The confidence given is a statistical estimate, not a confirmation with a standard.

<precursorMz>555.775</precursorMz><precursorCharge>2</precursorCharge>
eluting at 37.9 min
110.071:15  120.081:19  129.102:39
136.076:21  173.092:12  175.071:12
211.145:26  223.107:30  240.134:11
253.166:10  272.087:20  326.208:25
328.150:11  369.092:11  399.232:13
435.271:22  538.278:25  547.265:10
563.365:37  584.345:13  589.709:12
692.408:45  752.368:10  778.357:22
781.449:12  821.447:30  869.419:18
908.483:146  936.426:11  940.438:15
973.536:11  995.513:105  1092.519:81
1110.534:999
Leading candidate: DSSEEKFLR, 99%
Modifications: none; Calculated monoisotopic mass: 1109.5353 Da; Matched intensity: 77%; Backbone bonds with an ion: 7 of 8; Source protein: Statherin (STATH, P02808); Protein positions: 20-28; Precursor neutral mass: 1109.535 Da
What each peak is: F immonium at 120.081 | a2 at 175.071 | b3-H2O at 272.087 | y3 at 435.271 | parent-NH3²⁺ at 547.265 | y4 at 563.365 | y5 at 692.408 | y6 at 821.447 | y7 at 908.483 | b8 at 936.426 | y8 at 995.513 | parent at 1110.534

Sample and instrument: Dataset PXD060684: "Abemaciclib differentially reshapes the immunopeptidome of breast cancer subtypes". Origin (species): Homo sapiens. Recorded for this sample: strain: CAMA-1; material: cell line; health: breast adenocarcinoma (HR+); treatment: abemaciclib. The samples were not digested with a protease. Data were collected on LTQ FT.